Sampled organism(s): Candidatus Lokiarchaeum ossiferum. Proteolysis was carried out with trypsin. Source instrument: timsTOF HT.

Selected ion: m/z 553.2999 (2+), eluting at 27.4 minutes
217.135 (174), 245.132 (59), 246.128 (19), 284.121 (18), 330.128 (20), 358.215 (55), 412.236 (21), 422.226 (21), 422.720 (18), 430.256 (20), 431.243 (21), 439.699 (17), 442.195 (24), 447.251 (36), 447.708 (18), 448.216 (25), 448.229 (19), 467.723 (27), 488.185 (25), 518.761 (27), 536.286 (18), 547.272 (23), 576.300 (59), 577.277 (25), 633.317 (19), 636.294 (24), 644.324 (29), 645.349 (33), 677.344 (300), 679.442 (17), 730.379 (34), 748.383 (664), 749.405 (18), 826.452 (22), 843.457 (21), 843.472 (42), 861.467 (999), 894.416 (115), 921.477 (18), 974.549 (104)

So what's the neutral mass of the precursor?
1104.585 Da, from (m/z − 1.00728) × 2.

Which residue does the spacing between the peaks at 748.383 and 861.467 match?
Between the peaks lies a gap of 113.084, matching leucine or isoleucine (L/I), for which the residue mass is 113.084.

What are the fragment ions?
447.251 y4, 576.300 y5 +E, 677.344 y6 +T, 748.383 y7 +A, 861.467 y8 +I, 431.243 y8++, 974.549 y9 +I, 245.132 b2 +MI, 358.215 b3 +I, 730.379 y7-H2O, 843.457 y8-H2O, 422.226 y8-H2O++, 422.720 y8-NH3++, 217.135 a2

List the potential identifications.
MIIATEQTAK
Confidence: firm, 99%
Alternatives: none in contention

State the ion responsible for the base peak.
m/z 861.467 is labelled y8, which refers to the last 8 residues (IATEQTAK), charge 1+.